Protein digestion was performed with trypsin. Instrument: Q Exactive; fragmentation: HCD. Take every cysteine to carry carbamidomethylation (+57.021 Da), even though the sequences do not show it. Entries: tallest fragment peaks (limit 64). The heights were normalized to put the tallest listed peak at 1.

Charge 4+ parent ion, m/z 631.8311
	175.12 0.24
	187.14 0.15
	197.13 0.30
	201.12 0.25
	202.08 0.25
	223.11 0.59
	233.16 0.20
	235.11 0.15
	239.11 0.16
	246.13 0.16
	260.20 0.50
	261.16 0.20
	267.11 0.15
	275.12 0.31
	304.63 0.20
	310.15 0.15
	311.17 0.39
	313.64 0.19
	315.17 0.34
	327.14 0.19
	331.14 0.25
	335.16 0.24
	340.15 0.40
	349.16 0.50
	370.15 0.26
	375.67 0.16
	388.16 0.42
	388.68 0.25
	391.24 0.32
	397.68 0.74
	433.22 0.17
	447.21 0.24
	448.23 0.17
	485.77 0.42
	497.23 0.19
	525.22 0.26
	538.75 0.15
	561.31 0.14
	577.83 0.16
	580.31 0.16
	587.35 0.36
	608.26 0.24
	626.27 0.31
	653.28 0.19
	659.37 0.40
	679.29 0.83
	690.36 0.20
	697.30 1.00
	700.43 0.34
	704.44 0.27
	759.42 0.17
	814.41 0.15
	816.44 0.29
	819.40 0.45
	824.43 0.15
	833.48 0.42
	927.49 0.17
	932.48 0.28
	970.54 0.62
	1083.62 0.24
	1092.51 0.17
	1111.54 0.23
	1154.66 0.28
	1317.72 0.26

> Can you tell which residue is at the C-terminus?
Residue: lysine (K).

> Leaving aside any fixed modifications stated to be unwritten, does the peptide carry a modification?
Modifications to report: none.

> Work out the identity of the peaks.
- internal-PV, 197.13
- internal-SL, 201.12
- internal-NS, 202.08
- a2, 223.11
- internal-YA, 235.11
- internal-HT, 239.11
- y2, 260.20
- internal-HE, 267.11
- internal-HH, 275.12
- b5-H2O^2, 304.63
- internal-HTA, 310.15
- internal-PVN, 311.17
- b5^2, 313.64
- internal-NSL, 315.17
- b6-H2O^2, 340.15
- b6^2, 349.16
- b3-H2O, 370.15
- b3, 388.16
- b7-H2O^2, 388.68
- y3, 391.24
- b7^2, 397.68
- b8^2, 447.21
- y8^2, 485.77
- a4, 497.23
- b4, 525.22
- b10-H2O^2, 538.75
- y10^2, 577.83
- b5-H2O, 608.26
- b5, 626.27
- y11^2, 659.37
- b6-H2O, 679.29
- b6, 697.30
- y6, 704.44
- y13^2, 759.42
- y14^2, 816.44
- y7, 833.48
- y8, 970.54
- y9, 1083.62
- y10, 1154.66
- y11, 1317.72

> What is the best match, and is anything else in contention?
#1 SYHHTAPVNSLYALHESLLMLK - 99%

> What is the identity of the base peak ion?
m/z 697.30: b6, the first 6 residues (SYHHTA), charge 1+.